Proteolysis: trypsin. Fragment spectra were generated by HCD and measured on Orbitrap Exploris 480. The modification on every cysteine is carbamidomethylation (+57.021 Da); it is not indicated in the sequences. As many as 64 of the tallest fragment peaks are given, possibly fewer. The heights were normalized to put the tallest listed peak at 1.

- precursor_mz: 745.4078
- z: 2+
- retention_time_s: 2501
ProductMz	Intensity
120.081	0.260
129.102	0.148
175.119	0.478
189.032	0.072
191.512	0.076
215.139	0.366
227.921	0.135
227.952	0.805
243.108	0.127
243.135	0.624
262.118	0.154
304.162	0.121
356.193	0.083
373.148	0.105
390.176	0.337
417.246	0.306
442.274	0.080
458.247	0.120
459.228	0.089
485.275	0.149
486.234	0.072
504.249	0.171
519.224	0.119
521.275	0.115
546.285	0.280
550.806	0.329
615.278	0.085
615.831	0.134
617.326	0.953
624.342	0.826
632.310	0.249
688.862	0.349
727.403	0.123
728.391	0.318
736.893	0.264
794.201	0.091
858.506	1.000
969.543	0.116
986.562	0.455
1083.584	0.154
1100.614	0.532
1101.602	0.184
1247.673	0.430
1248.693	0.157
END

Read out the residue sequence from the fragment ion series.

For the precursor at m/z 745.4078 in charge state 2+, the neutral mass is 1488.801 Da.

For the y series, read from the C-terminus and start from water plus a proton (19.018):
y1 175.119: +156.101 = R
y2 304.162: +129.043 = E
y3 417.246: +113.084 = L/I
y4 546.285: +129.039 = E
y5 617.326: +71.041 = A
y7 858.506: +241.180 = a gap (could be K + L/I, in either order)
y8 986.562: +128.056 = Q
y9 1100.614: +114.052 = N
y10 1247.673: +147.059 = F
How far from the last y ion to MH+? 242.14 = a gap (could be E + L/I, or K + N, in either order)

b series, reading in from the N-terminus, initial value a proton (1.007):
b2 243.135: +242.128 = a gap (could be E + L/I, or K + N, in either order)
b4 504.249: +261.114 = a gap (could be F + N, in either order)
b5 632.310: +128.061 = Q

These singly charged ions give only part of the sequence: <gap 242.128>FNQ<gap 241.180>AELER. L = Leu or Ile.

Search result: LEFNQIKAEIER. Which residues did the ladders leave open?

The gap of 242.128 is LE, calculated 242.127.
The gap of 241.180 is IK, calculated 241.179.
Calculated mass 1488.794 Da; observed 1488.801 Da.

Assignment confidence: 0.99
What each peak is:
y1 175.119
y2 304.162
y3 417.246
y4 546.285
y5 617.326
y7 858.506
y8 986.562
y9 1100.614
y9^2+ 550.806
y10 1247.673
y10^2+ 624.342
y11^2+ 688.862
b2 243.135
b4 504.249
b5 632.310
y6-18 727.403
y6-17 728.391
y8-17 969.543
y8-17^2+ 485.275
y9-17 1083.584
y10-17^2+ 615.831
b4-18 486.234
b5-17 615.278
a2 215.139
precursor-17^2+ 736.893
internal-NQ 243.108
internal-FN 262.118
internal-NQI 356.193
internal-FNQ 390.176
internal-EFNQ 519.224
Imm-F 120.081